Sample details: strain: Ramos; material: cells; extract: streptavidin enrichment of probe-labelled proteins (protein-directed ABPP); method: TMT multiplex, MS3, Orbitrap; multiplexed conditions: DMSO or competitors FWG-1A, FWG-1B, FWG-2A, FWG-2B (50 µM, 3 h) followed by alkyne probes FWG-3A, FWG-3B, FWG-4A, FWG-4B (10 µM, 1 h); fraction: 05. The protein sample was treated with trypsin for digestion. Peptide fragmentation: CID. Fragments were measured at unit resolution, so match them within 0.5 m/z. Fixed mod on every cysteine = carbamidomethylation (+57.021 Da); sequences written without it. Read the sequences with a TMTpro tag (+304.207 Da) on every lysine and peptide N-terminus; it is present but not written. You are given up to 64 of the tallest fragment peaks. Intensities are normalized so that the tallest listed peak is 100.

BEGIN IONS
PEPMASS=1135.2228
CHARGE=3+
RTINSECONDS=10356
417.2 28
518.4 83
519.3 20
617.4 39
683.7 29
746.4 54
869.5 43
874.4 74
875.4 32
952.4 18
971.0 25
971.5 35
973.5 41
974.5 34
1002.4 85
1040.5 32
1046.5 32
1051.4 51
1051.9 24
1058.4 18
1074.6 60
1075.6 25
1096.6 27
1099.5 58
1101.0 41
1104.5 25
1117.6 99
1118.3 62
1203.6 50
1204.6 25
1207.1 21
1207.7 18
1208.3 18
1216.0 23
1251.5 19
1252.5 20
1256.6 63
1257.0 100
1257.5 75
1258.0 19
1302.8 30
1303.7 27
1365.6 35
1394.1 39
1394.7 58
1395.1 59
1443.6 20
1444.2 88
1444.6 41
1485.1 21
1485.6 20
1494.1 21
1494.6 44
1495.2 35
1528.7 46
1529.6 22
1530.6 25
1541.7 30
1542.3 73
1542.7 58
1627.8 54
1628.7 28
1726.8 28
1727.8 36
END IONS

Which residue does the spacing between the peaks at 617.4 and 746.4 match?
The two peaks differ by 129.0; this matches glutamate (E), residue mass 129.0.

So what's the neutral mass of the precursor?
3402.647 Da, calculated as (m/z − 1.00728) × 3.

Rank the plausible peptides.
EM(ox)QDQGENLYVVM(ox)EVVETVQEVTLER
Match probability: 0.99

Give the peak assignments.
y3 417.2
y4 518.4
y5 617.4
y6 746.4
y7 874.4
y8 973.5
y9 1074.6
y10 1203.6
y11 1302.8
b5 952.4
b8 1252.5
b9 1365.6
b10 1528.7
b11 1627.8
b12 1726.8
b14(2+) 1002.4
b15(2+) 1051.4
b16(2+) 1101.0
b18(2+) 1216.0
b21(2+) 1394.1
b22(2+) 1444.2
b23(2+) 1494.6
b18-H2O(2+) 1207.1
b19-H2O(2+) 1256.6
b24-H2O(2+) 1541.7
y4+i 519.3
y7+i 875.4
y9+i 1075.6
y10+i 1204.6
y11+i 1303.7
b10+i 1529.6
b11+i 1628.7
b12+i 1727.8